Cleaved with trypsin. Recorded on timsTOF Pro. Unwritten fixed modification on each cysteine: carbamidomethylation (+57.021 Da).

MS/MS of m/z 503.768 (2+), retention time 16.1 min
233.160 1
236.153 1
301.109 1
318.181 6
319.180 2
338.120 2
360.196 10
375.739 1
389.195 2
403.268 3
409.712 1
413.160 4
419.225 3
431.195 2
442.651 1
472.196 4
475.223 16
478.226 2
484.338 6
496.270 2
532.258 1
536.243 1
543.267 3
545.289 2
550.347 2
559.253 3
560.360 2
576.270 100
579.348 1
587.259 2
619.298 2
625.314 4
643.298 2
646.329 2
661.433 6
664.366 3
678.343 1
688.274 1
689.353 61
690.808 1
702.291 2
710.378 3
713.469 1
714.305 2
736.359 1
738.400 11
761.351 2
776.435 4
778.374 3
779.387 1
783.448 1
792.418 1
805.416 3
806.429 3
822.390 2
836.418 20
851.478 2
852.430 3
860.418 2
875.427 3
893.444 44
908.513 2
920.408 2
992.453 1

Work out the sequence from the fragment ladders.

Precursor m/z 503.768, charge 2+, neutral mass 1005.521 Da.

y series, read from the C-terminus, starting from water plus a proton (19.018):
y? 360.196: +341.178 = an unread stretch
y? 475.223: +115.027 = D
y? 576.270: +101.047 = T
y? 689.353: +113.083 = L/I
y? 836.418: +147.065 = F
y? 893.444: +57.026 = G
What remains between the final y ion and the whole peptide (MH+)? 113.08 = L/I

That gives LGFLTD{341.178}; these steps do not settle the rest. Read L as L or I.

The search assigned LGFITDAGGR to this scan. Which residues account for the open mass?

AGGR weighs 341.181, for the gap of 341.178.
The whole peptide comes to 1005.524 Da, against 1005.521 measured.

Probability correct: 0.99
Ions assigned:
y6: 576.270
y7: 689.353
y9: 893.444
y8: 836.418
y5: 475.223
y4: 360.196
b3: 318.181
internal GFIT: 419.225
y9-18: 875.427
y8-18^2: 409.712